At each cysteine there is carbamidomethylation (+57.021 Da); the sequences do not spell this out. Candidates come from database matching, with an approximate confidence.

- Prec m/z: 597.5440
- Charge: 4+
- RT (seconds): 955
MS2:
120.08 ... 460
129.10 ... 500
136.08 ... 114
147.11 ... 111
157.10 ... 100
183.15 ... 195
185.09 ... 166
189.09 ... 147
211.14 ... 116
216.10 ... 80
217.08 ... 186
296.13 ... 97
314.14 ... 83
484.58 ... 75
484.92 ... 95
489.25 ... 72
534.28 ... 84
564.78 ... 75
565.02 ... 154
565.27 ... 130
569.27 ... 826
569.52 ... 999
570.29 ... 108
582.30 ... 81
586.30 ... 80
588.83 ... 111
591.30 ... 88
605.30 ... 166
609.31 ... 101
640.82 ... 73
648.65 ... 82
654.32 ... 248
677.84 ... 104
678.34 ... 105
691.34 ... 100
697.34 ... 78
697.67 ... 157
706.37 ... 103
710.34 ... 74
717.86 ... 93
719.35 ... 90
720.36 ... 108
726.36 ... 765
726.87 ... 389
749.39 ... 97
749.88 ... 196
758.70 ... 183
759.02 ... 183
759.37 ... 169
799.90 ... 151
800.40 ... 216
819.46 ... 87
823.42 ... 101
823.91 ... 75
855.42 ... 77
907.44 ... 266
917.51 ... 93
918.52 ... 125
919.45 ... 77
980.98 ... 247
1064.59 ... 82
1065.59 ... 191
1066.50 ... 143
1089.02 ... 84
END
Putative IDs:
- LPSEFSQFPHGQKGQHYSGQK 99%
Mods: none
Elemental formula: C107H155N31O32
Calculated monoisotopic mass: 2386.1454 Da
Precursor mass error: +0.6 ppm
Share of listed intensity explained: 64%
Bond coverage: 13 of 20
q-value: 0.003
Source protein: Semenogelin-1 (SEMG1, P04279)
Organism: Homo sapiens
Neutral mass: 2386.147 Da
Identified fragments:
- 120.08: F immonium
- 129.10: y1-H2O
- 136.08: Y immonium
- 147.11: y1
- 183.15: a2
- 211.14: b2
- 296.13: PSE-H2O internal
- 314.14: PSE internal
- 484.58: y13+++
- 484.92: y13+++ iso1
- 565.27: y5-NH3
- 569.27: y20++++
- 569.52: y20++++ iso1
- 582.30: y5
- 605.30: y16+++
- 609.31: y11++
- 654.32: y17+++
- 677.84: y12++
- 678.34: b12++
- 697.34: y18+++
- 697.67: y18+++ iso1
- 717.86: y13-NH3++
- 719.35: y6
- 726.36: y13++
- 758.70: y20+++
- 799.90: y14++
- 800.40: y14++ iso1
- 855.42: y15-NH3++
- 907.44: y16++
- 980.98: y17++
- 1089.02: y19++

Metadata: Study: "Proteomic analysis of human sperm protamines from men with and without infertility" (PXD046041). Sample origin: Homo sapiens. Sample conditions: material: sperm; extract: acid-extracted protamines, gel bands of protamine 1 and 2. Enzyme used for proteolysis: trypsin. What were the spectra measured on? Orbitrap Fusion Lumos.